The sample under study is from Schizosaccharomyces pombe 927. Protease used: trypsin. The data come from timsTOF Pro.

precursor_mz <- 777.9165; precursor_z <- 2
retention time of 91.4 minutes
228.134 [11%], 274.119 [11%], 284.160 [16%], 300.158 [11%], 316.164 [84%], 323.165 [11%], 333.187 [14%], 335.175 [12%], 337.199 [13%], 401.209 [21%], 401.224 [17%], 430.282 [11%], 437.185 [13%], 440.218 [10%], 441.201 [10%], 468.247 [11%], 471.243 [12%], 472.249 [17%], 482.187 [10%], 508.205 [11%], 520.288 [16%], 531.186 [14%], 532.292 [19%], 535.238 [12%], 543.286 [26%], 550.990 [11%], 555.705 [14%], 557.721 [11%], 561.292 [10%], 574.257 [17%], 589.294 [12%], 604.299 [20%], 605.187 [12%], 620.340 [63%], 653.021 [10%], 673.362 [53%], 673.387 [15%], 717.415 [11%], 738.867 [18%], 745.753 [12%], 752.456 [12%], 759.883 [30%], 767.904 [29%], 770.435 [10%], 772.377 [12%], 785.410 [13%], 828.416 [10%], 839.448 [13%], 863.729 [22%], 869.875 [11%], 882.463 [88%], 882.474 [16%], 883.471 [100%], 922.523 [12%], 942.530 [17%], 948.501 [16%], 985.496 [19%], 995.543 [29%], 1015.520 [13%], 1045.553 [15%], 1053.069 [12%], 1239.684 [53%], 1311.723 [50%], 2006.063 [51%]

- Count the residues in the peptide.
  Its length is 14 residues.

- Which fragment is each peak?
  316.164 b3, 401.209 y3, 472.249 y4, 543.286 y5, 620.340 y11^2, 673.362 b6, 770.435 b7, 785.410 y7, 882.463 y8, 995.543 y9, 1239.684 y11

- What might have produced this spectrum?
  PFAPFLPEIAAPER
ID confidence: very high, 99%

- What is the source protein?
  Protein transport protein sec61 subunit alpha (sec61, P79088), residues 12 to 25.